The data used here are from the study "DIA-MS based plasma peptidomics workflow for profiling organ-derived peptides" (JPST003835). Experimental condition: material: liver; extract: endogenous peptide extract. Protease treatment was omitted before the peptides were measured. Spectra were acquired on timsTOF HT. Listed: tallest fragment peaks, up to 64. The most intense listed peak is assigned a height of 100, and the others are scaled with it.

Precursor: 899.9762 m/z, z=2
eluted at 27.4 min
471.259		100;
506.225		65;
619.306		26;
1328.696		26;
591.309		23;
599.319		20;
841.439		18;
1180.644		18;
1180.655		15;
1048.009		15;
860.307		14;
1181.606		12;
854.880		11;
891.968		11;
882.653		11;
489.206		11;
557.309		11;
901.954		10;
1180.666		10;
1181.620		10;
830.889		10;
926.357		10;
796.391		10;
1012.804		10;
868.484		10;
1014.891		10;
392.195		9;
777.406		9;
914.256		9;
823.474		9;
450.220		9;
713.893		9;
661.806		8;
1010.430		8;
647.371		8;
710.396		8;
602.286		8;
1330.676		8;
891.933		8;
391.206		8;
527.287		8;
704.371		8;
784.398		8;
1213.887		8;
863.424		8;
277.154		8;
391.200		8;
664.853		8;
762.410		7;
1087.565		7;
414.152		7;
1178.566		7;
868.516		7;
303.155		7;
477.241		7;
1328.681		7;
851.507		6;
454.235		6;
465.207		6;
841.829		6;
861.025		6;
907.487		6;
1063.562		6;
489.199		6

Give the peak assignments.
* 277.154 = b2+
* 391.200 = b3+
* 454.235 = y4-NH3+
* 471.259 = y4+
* 489.199 = b4-NH3+
* 506.225 = b4+
* 599.319 = y5+
* 602.286 = b5-NH3+
* 619.306 = b5+
* 647.371 = y11++
* 664.853 = b11++
* 704.371 = b12-H2O++
* 710.396 = int PSQRIQ
* 777.406 = b13++
* 841.439 = b14++
* 868.484 = y7+
* 1087.565 = b9+
* 1180.644 = y10+
* 1328.696 = b11+

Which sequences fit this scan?
YLNDLPSQRIQPQQV (0.99)

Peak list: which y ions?
y4, y5, y7, y10 and y11.

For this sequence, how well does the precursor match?
Calculated m/z 899.9759 implies an error of +0.3 ppm.